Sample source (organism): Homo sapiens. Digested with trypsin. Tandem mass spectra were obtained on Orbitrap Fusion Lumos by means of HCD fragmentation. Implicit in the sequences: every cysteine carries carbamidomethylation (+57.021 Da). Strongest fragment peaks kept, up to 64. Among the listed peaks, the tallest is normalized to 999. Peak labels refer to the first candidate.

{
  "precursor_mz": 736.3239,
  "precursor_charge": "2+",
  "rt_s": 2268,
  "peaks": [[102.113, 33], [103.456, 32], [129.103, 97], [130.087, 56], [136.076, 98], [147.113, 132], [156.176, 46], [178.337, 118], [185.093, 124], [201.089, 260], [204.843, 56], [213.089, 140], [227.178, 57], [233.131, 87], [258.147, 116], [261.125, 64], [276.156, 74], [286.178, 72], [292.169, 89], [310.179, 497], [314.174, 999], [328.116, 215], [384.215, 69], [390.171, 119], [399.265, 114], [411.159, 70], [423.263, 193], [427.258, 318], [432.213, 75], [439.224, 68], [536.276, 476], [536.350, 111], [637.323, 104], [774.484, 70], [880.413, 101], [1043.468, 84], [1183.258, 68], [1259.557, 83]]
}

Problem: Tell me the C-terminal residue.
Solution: Lysine (K)

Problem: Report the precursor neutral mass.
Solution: From (m/z − 1.00728) × 2 we get 1470.633 Da.

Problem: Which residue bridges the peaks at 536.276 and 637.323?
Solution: They sit 101.047 apart, and that matches threonine (T) (residue mass 101.048).

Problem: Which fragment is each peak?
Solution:
129.10 y1-H2O
130.09 y1-NH3
136.08 immonium Y
147.11 y1
185.09 a2
213.09 b2
258.15 y2-H2O
276.16 y2
328.12 b3
390.17 internal PYE
411.16 b4-H2O
439.22 y3
536.28 y4
637.32 y5
880.41 y7
1043.47 y8
1259.56 y10

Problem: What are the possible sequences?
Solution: PDDTYNETPYEK, 0.99

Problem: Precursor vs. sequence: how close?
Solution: Error in ppm: +12.3 (calculated m/z 736.3148).

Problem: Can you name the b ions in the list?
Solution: b2 and b3.

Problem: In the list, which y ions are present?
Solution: y1, y2, y3, y4, y5, y7, y8 and y10.

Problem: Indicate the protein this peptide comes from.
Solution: Aminopeptidase B (RNPEP, Q9H4A4), residues 405 to 416.